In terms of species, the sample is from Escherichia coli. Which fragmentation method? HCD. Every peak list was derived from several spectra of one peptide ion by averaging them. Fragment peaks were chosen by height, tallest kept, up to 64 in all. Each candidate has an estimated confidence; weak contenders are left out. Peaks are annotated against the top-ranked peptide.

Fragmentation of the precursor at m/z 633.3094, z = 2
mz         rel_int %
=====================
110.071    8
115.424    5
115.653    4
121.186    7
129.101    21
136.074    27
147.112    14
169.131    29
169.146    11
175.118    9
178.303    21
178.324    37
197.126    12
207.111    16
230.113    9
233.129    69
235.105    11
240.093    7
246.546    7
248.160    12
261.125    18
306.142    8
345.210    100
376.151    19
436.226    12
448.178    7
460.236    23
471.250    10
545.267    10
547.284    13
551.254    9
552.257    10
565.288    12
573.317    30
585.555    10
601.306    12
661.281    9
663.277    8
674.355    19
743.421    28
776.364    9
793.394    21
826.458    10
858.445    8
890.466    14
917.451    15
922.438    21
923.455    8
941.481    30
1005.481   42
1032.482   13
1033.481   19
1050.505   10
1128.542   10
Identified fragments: y1 at 147.11 | y2 at 248.16 | y3 at 345.21 | y4 at 460.24 | y5 at 573.32 | y7 at 743.42 | y8 at 890.47 | y9 at 1005.48 | b2 at 261.13 | b3 at 376.15 | y1-H2O at 129.10 | y8-CH4SO at 826.46 | y9-CH4SO at 941.48 | b2-CH4SO at 197.13 | a2 at 233.13 | prec-CH4SO^2+ at 601.31
Rank 1: M[+15.9949]IDM[+15.9949]GILDPTK
Est. probability: 99%
Other contenders: -
Mods: oxidation on M1 and oxidation on M4 | Calculated monoisotopic mass: 1264.6043 Da | Explained intensity: 49% | Cleavages seen: 8 of 10 | Source protein: Chaperonin GroEL (groEL, P0A6F5) | Residues whose order the peaks leave open: M1-I2, G5-I6